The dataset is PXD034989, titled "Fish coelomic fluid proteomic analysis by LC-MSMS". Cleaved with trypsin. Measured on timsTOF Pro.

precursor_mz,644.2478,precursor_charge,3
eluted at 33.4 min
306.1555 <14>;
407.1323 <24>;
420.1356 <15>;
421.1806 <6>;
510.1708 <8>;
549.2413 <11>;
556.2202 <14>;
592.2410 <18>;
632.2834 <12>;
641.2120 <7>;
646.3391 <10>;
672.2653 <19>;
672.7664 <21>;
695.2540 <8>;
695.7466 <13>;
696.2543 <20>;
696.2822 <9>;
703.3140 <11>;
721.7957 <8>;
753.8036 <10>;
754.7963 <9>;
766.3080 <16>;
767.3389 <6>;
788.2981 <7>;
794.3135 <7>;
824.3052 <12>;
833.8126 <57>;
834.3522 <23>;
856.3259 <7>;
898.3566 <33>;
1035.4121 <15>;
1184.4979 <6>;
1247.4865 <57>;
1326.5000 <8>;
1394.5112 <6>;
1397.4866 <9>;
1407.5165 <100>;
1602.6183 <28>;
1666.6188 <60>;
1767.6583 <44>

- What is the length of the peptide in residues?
  Peptide length = 16 residues.

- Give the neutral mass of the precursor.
  By the relation M = (m/z − 1.00728) × 3, M is 1929.722 Da.

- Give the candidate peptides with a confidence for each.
  YTC(cam)VC(cam)PDHMAM(ox)GADMR - very high, 98%

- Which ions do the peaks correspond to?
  {"y2": 306.1555, "b3-H2O": 407.1323, "int(C(cam)VC(cam))": 420.1356, "y3": 421.1806, "int(C(cam)PDH)": 510.1708, "y5": 549.2413, "y12-H2O(2+)": 695.2540, "y12-NH3(2+)": 695.7466, "y12-NH3(2+)+i": 696.2543, "y6": 696.2822, "y7-CH4SO": 703.3140, "y13-CH4SO(2+)": 721.7957, "y13(2+)": 753.8036, "y14(2+)": 833.8126, "y8-CH4SO": 834.3522, "y8": 898.3566, "y9": 1035.4121, "y11": 1247.4865, "y12": 1407.5165, "y14-CH4SO": 1602.6183, "y14": 1666.6188, "y15": 1767.6583}

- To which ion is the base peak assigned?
  Ion: y12. m/z: 1407.5165. Corresponds to the last 12 residues (CPDHMAMGADMR), charge 1+.